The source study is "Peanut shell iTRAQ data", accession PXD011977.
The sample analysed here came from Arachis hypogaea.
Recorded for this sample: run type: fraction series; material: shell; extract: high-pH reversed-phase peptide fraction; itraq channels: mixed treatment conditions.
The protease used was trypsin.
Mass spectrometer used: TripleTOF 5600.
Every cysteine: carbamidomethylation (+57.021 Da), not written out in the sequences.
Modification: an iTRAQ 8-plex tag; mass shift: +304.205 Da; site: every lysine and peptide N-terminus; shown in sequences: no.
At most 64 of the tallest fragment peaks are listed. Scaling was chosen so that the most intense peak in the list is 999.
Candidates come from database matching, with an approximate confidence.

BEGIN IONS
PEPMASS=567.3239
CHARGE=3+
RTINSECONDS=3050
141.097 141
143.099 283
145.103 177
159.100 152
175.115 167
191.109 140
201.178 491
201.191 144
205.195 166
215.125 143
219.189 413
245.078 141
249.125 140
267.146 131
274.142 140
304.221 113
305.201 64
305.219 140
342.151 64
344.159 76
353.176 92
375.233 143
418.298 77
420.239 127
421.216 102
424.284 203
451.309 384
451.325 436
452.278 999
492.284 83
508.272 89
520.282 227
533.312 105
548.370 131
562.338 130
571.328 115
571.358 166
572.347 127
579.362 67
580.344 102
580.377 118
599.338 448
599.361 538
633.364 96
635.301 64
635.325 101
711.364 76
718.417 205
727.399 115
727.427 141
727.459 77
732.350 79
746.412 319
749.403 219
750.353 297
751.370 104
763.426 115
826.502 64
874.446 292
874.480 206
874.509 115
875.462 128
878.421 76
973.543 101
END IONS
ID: FFFQVFEK
Probability: 99%
Molecular formula: C71[13C]14H122N16[15N]2O18; Precursor mass error: -5.7 ppm; Share of listed intensity explained: 29%; Cleavages seen: 6 of 7; Source protein: Bet v I/Major latex protein domain-containing protein (Ahy_A07g031745, A0A445C4W0); Organism: Arachis hypogaea; Observed mass: 1698.950 Da; Residues the ladder does not order: F6-E7
Fragment annotation: 424.284: a1, 451.325: y1, 452.278: b1, 571.358: a2, 599.338: b2, 718.417: a3, 727.427: y3, 746.412: b3, 826.502: y4, 874.480: b4, 973.543: b5